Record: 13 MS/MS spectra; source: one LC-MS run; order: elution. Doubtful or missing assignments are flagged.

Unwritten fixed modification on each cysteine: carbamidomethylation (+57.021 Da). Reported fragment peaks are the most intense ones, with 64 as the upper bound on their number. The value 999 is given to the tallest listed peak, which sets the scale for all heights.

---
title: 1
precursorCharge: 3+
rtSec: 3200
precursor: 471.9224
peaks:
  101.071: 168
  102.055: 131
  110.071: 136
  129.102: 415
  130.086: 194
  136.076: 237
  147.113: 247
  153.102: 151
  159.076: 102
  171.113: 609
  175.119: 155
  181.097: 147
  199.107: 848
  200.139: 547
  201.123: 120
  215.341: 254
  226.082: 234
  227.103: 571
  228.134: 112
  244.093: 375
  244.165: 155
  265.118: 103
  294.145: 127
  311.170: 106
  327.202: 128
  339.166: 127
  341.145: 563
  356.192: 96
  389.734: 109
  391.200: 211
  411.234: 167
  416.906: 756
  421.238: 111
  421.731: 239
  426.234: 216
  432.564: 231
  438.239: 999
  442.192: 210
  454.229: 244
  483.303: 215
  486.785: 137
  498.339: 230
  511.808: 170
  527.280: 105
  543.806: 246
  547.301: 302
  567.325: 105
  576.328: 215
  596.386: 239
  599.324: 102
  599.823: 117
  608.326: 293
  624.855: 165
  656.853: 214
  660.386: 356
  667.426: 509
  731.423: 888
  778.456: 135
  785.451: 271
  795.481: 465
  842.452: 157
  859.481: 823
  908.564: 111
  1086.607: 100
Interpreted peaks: no ion series assigned
Top candidate: no peptide assigned

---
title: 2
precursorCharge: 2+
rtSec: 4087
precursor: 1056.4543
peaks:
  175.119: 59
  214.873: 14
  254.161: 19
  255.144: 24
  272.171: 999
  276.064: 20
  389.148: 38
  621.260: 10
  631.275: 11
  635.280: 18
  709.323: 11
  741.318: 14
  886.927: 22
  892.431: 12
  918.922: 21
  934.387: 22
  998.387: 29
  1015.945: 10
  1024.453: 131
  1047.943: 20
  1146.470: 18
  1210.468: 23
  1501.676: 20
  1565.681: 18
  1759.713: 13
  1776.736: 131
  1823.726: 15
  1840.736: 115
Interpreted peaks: y1 at 175.119; y2 at 272.171; y7 at 892.431; y10 2+ at 635.280; y12 2+ at 741.318; y15 2+ at 918.922; b2 at 276.064; b3 at 389.148; b5 at 631.275; b15 at 1840.736; y2-H2O at 254.161; y2-NH3 at 255.144; y12-CH4SO 2+ at 709.323; y15-CH4SO 2+ at 886.927; b15-CH4SO at 1776.736; prec-CH4SO 2+ at 1024.453; prec-NH3 2+ at 1047.943
Top candidate: CDILEPDTM(ox)Q(deam)GYERDPR
Posterior probability: 0.85
Other possibilities: none
Monoisotopic mass: 2110.8936 Da | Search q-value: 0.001

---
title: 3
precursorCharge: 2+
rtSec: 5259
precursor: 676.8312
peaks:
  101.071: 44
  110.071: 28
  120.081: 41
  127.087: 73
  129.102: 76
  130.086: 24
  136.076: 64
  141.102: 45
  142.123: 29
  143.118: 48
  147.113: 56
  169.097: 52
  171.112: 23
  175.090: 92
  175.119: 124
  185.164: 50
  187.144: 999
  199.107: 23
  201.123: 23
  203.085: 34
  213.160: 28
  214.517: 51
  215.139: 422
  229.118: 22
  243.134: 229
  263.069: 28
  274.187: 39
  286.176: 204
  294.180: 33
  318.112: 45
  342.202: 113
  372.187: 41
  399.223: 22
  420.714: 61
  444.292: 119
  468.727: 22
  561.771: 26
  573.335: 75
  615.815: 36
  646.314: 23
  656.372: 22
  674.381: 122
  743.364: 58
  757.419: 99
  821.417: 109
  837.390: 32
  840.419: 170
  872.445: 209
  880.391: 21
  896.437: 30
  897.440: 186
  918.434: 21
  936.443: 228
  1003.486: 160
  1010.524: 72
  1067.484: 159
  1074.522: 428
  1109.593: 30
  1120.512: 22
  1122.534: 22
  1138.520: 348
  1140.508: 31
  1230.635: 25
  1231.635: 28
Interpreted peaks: y1 at 175.119; y2 at 274.187; y4 at 444.292; y6 at 674.381; y7 at 821.417; y8 at 936.443; y8 2+ at 468.727; y9 at 1067.484; y10 at 1138.520; b2 at 215.139; b3 at 286.176; y6-H2O at 656.372; y7-CH4SO at 757.419; y8-CH4SO at 872.445; y8-H2O at 918.434; y9-CH4SO at 1003.486; y10-CH4SO at 1074.522; y10-H2O at 1120.512; a2 at 187.144; int(GL-CO) at 143.118; int(GL) at 171.112; int(AM-CO) at 175.090; int(LV-CO) at 185.164; int(AM) at 203.085; int(LV) at 213.160; int(DM(ox)) at 263.069; int(AMD) at 318.112
Top candidate: TIAMDM(ox)SE(me)GLVR
Posterior probability: 0.55
Other possibilities: none

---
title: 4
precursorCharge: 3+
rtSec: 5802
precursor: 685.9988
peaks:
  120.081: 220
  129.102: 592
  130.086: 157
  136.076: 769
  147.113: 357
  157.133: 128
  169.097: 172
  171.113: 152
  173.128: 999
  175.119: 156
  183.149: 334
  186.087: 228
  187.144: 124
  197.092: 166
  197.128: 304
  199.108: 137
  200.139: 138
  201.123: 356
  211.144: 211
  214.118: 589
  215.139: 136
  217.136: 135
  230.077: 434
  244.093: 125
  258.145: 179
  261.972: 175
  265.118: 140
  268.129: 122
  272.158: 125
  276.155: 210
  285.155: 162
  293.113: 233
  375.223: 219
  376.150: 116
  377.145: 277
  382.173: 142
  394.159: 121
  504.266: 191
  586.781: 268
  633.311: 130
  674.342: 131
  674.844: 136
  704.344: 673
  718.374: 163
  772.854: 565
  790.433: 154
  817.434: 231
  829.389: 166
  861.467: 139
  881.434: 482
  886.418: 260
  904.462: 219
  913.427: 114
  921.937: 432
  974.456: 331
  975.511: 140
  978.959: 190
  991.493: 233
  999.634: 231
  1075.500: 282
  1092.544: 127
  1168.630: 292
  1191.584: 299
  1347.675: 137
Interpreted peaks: no ion series assigned
Top candidate: unassigned

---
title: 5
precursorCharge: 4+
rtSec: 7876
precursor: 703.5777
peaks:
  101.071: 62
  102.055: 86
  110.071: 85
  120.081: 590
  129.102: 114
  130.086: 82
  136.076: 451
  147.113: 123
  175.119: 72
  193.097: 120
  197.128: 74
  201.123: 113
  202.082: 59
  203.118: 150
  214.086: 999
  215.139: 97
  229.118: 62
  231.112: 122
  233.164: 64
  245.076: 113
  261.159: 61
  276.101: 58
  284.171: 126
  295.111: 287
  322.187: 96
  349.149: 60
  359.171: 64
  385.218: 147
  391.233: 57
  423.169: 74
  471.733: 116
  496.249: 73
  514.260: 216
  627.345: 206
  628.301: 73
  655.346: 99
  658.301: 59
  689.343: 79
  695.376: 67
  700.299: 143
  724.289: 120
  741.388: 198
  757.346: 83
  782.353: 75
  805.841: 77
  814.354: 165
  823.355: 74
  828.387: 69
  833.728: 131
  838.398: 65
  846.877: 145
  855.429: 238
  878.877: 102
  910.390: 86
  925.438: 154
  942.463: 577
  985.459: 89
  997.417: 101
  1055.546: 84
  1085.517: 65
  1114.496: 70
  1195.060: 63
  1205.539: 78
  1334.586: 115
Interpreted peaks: y1 at 147.113; y2 at 284.171; y3 at 385.218; y4 at 514.260; y5 at 627.345; y6 at 741.388; y7 at 855.429; y8 at 942.463; y8 2+ at 471.733; y9 at 1055.546; y14 2+ at 828.387; y20 2+ at 1195.060; b2 at 295.111; b3 at 423.169; b11 2+ at 700.299; b13 2+ at 814.354; b14 2+ at 878.877; y1-H2O at 129.102; y1-NH3 at 130.086; y4-H2O at 496.249; y7-NH3 at 838.398; y8-NH3 at 925.438; b2-CH4SO at 231.112; b3-CH4SO at 359.171; b13-NH3 2+ at 805.841; int(IS) at 201.123; int(SN) at 202.082; int(D(me)V) at 229.118; int(DE) at 245.076; int(M(ox)Q) at 276.101; int(QGY) at 349.149; immonium Q at 101.071; immonium E at 102.055; immonium H at 110.071; immonium F at 120.081; immonium Y at 136.076
Top candidate: FM(ox)QGYED(me)VRDQIDEISNNLETHK
Posterior probability: 0.35
Other possibilities: FM(ox)QGYEDVRD(me)QIDEISNNLETHK (0.20); FM(ox)QGYEDVR(me)DQIDEISNNLETHK (0.15); FM(ox)QGYE(me)DVRDQIDEISNNLETHK (0.15)

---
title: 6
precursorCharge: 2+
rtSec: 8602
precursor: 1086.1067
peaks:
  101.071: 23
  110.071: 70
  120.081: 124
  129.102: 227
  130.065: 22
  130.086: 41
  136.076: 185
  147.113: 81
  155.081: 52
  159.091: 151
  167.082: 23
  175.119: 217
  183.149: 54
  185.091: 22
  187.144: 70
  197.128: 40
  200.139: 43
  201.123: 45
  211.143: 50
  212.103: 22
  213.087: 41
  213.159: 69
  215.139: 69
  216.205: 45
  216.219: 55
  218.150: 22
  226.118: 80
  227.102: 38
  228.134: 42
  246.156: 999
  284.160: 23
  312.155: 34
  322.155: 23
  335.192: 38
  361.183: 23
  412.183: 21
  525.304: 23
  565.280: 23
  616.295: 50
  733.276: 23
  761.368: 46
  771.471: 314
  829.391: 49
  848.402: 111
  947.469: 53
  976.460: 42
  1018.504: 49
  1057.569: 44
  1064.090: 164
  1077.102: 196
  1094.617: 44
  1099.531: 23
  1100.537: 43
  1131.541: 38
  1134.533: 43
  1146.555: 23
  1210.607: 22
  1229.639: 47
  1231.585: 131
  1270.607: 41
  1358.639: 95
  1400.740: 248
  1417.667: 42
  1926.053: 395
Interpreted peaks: no ion series assigned
Top candidate: no reliable match

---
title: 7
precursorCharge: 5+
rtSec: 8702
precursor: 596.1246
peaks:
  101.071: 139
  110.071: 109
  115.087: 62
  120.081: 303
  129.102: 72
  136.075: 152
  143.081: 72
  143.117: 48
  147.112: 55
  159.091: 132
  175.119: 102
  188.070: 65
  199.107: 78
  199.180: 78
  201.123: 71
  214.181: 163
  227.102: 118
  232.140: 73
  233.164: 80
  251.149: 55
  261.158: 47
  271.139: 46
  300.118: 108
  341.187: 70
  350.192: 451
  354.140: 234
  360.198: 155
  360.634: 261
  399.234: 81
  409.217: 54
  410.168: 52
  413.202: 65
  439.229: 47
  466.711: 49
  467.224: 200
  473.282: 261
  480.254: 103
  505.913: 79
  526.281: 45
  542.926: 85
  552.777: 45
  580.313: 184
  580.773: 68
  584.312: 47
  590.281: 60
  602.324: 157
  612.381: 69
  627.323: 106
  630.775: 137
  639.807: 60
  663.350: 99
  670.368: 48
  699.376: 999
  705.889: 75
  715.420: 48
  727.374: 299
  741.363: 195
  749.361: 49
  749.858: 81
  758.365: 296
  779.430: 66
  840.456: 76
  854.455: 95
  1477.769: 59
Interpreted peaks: y1 at 175.119; y2 at 232.140; y3 at 360.198; y4 at 473.282; y5 at 602.324; y6 at 699.376; y6 2+ at 350.192; b3 at 354.140; b4 at 467.224; b5 at 580.313; b6 at 727.374; b7 at 840.456; y5-H2O at 584.312; y6-H2O 2+ at 341.187; a4 at 439.229; int(PE-CO) at 199.107; int(IS) at 201.123; int(PE) at 227.102; int(LF-CO) at 233.164; int(HI) at 251.149; int(LF) at 261.158; immonium Q at 101.071; immonium H at 110.071; immonium F at 120.081
Top candidate: TDHILFISAGAFHLSKPSD(me)LIPELQGR
Posterior probability: 0.30
Other possibilities: TDHILFISAGAFHLSK(me)PSDLIPELQGR (0.05)

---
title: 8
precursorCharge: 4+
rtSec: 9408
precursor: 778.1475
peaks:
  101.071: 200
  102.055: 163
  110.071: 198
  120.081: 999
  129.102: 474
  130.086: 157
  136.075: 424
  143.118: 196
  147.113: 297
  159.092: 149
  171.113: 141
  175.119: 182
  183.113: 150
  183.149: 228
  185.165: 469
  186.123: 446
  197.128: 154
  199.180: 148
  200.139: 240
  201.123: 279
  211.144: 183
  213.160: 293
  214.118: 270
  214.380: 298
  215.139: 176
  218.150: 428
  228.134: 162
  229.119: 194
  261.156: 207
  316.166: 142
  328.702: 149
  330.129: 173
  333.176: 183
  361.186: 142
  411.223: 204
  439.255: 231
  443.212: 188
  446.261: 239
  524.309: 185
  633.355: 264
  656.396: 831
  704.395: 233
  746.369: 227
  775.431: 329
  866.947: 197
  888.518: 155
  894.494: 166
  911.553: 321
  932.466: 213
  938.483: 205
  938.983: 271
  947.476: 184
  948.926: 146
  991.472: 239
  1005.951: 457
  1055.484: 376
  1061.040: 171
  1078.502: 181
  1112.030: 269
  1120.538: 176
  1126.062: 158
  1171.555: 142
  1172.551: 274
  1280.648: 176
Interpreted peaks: y1 at 147.113; y2 at 218.150; y3 at 333.176; y4 at 446.261; y6 at 656.396; y6 2+ at 328.702; b2 at 213.160; b4 at 443.212; y1-H2O at 129.102; y1-NH3 at 130.086; y2-H2O at 200.139; y2-NH3 at 201.123; a2 at 185.165; int(PILD) at 439.255; immonium Q at 101.071; immonium E at 102.055; immonium H at 110.071; immonium F at 120.081; immonium Y at 136.075
Top candidate: VLDDAFGIESALM(ox)TTIHSYTGSQPILDAK
Posterior probability: 0.90
Other possibilities: none
Monoisotopic mass: 3108.5325 Da | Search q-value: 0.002

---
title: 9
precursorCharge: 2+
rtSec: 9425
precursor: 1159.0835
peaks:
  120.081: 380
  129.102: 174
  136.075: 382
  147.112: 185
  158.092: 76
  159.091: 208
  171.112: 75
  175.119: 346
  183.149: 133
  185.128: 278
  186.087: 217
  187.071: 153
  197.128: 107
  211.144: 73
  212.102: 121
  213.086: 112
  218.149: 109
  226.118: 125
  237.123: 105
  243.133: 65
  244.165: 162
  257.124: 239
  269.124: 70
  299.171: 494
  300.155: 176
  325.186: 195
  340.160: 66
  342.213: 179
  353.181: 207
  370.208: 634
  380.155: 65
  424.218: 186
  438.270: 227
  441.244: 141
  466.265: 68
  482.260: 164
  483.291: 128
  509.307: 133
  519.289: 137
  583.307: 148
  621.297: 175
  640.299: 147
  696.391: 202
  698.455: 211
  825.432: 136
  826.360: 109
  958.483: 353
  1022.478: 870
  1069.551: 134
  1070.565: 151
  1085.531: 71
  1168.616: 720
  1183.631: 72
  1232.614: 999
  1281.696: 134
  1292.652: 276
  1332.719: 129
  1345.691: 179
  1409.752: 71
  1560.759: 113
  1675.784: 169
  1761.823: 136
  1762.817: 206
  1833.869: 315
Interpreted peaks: y1 at 175.119; y8 at 1022.478; y10 at 1232.614; y11 at 1345.691; b2 at 187.071; b3 at 300.155; y1-NH3 at 158.092; y8-CH4SO at 958.483; y10-CH4SO at 1168.616; y11-CH4SO at 1281.696; y12-CH4SO at 1409.752; int(GPG) at 212.102; int(PGN) at 269.124; int(PGNA) at 340.160; immonium F at 120.081
Top candidate: GELFGPGNAQLPLPPMLM(ox)FDR as its M+1 isotope
Posterior probability: 0.40
Other possibilities: GELFGPGNAQLPLPPM(ox)LMFDR as its M+1 isotope (0.35)

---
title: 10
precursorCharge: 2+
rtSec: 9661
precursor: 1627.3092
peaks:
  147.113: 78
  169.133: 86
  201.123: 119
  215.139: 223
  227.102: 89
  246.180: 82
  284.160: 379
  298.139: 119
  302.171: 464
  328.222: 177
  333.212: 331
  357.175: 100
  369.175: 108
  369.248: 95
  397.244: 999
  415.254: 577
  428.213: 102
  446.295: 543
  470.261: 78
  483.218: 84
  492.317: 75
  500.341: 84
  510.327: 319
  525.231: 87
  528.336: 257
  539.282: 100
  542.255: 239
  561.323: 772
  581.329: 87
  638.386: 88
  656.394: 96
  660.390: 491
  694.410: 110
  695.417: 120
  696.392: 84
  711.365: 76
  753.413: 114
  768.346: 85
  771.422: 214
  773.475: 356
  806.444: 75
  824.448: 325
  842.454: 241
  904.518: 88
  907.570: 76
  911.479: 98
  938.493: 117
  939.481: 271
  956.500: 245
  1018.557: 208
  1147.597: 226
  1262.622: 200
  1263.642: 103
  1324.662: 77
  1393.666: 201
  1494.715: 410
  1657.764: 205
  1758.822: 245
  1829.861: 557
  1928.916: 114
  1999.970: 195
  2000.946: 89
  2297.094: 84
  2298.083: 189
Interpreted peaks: y1 at 147.113; y2 at 246.180; b2 at 201.123; b3 at 302.171; b4 at 415.254; b5 at 528.336; b6 at 656.394; b7 at 771.422; b8 at 842.454; b9 at 956.500; b13 at 1324.662; b3-H2O at 284.160; b4-H2O at 397.244; b5-H2O at 510.327; b6-H2O at 638.386; b7-H2O at 753.413; b8-H2O at 824.448; b9-H2O at 938.493; b9-NH3 at 939.481; a5 at 500.341; int(PEA) at 298.139; int(LTI) at 328.222; int(LQD) at 357.175; int(PEAA) at 369.175; int(LQDA) at 428.213; int(ILQD) at 470.261; int(PEAAVA) at 539.282
Top candidate: SLTILQDANPEAAVATFTMDEN(deam)TVIDLMVK as its M+2 isotope
Posterior probability: 0.85
Other possibilities: none
Monoisotopic mass: 3250.5989 Da

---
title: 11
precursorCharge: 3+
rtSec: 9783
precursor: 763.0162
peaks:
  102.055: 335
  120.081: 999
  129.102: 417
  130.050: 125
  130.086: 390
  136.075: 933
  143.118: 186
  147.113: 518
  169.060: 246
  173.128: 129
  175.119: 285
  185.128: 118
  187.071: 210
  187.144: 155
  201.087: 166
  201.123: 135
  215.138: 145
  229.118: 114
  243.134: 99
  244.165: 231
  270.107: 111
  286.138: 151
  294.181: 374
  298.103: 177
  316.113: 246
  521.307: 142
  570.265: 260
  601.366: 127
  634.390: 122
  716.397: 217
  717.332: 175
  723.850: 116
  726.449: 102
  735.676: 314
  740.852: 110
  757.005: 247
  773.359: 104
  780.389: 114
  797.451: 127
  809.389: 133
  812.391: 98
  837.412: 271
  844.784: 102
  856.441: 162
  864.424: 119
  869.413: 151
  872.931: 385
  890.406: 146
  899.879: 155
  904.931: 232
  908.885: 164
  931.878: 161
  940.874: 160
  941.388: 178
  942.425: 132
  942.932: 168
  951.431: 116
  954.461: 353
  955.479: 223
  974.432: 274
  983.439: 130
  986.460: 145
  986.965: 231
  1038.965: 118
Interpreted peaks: y1 at 147.113; y2 at 294.181; y5 at 521.307; y6 at 634.390; y7 at 797.451; y14 2+ at 812.391; y15 2+ at 869.413; y16 2+ at 904.931; y17 2+ at 986.460; b2 at 187.071; b3 at 316.113; y1-H2O at 129.102; y1-NH3 at 130.086; y14-CH4SO 2+ at 780.389; y15-CH4SO 2+ at 837.412; y16-CH4SO 2+ at 872.931; y17-CH4SO 2+ at 954.461; b2-H2O at 169.060; b3-H2O at 298.103; a1 at 102.055; prec-H2O 3+ at 757.005; int(LS-CO) at 173.128; int(AL) at 185.128; int(LS) at 201.123; immonium F at 120.081; immonium Y at 136.075; y17 2+ iso1 at 986.965
Top candidate: EGEYANLSEM(ox)ALQYLGGIFK and a potassium ion in place of a proton (+37.956 Da), position not fixed by the fragments
Posterior probability: 0.90
Other possibilities: none

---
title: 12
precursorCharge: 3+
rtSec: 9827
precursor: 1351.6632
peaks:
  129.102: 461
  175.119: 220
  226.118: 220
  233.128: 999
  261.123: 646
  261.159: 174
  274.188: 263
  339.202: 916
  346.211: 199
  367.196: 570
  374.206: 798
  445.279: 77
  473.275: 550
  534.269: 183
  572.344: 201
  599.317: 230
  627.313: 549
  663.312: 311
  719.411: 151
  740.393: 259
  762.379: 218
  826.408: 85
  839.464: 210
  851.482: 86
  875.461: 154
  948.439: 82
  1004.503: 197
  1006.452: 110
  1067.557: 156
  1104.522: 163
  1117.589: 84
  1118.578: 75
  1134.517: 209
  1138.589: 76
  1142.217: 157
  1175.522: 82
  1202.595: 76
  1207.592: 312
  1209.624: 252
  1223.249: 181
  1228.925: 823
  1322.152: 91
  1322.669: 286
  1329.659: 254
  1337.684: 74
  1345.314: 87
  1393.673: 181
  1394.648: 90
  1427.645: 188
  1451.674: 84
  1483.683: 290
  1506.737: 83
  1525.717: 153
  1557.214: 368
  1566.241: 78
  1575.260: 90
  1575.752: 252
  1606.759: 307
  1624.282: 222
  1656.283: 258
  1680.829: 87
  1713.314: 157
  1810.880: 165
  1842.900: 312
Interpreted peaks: y1 at 175.119; y2 at 274.188; y4 at 534.269; y5 at 663.312; y6 at 762.379; y7 at 875.461; y8 at 1004.503; y9 at 1117.589; b4-H2O at 367.196; b6-H2O at 627.313; b7-H2O at 740.393; b8-H2O at 839.464; b24-H2O 2+ at 1393.673; prec-H2O 3+ at 1345.314; int(VVF) at 346.211; int(PYI) at 374.206; int(VPYI) at 473.275; int(PYIVV) at 572.344; int(PYIVVF) at 719.411
Top candidate: Q(deam)VGVPYIVVFLNKEDQLDDEDKEEMLELVEMEVR as its M+1 isotope
Posterior probability: 0.55
Other possibilities: QVGVPYIVVFLN(deam)KEDQLDDEDKEEMLELVEMEVR as its M+1 isotope (0.25)

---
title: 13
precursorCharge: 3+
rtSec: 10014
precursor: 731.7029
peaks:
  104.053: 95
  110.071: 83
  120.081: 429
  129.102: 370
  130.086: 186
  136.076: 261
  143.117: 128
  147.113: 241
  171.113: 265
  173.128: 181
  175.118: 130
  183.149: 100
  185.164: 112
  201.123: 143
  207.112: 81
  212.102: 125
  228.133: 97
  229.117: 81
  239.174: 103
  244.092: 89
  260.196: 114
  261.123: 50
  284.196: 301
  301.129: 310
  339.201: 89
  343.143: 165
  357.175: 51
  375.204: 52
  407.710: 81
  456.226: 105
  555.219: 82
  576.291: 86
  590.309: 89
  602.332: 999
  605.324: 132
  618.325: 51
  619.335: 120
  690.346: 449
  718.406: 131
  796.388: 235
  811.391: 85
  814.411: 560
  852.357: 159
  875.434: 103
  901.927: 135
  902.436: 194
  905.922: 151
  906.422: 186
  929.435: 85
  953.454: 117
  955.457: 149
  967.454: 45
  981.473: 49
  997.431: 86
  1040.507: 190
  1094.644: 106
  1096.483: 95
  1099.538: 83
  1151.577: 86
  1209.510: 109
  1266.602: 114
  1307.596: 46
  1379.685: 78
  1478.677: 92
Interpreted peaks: y1 at 147.113; y2 at 260.196; y5 at 602.332; y7 at 814.411; y7 2+ at 407.710; y8 at 929.435; y10 at 1099.538; y16 2+ at 905.922; y17 2+ at 955.457; y19 2+ at 1040.507; b2 at 171.113; b3 at 284.196; b9 at 981.473; b11 at 1151.577; b13 at 1379.685; y1-H2O at 129.102; y1-NH3 at 130.086; a2 at 143.117; int(ID-CO) at 201.123; int(PN) at 212.102; int(GIG) at 228.133; int(ID) at 229.117; int(PNM) at 343.143; int(NFL) at 375.204; int(PNMI) at 456.226; int(PDPNM) at 555.219; immonium M at 104.053; immonium F at 120.081; y16 2+ iso1 at 906.422
Top candidate: IGLVNFLEGIGIDPDPNMIK plus a calcium ion in place of two protons (+37.947 Da), site not determined
Posterior probability: 0.90
Other possibilities: none

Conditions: Conditions of this sample: organism: microbial mat metagenome (Epsilon- and Gammaproteobacteria); material: filamentous microbial biofilm; setting: shallow-water marine gas vent, about 3 m depth; extract: total protein, Laemmli buffer and urea, in-gel trypsin digest; method: label-free nanoLC-MS/MS, C18, Q Exactive HF, data-dependent acquisition. enzyme=trypsin.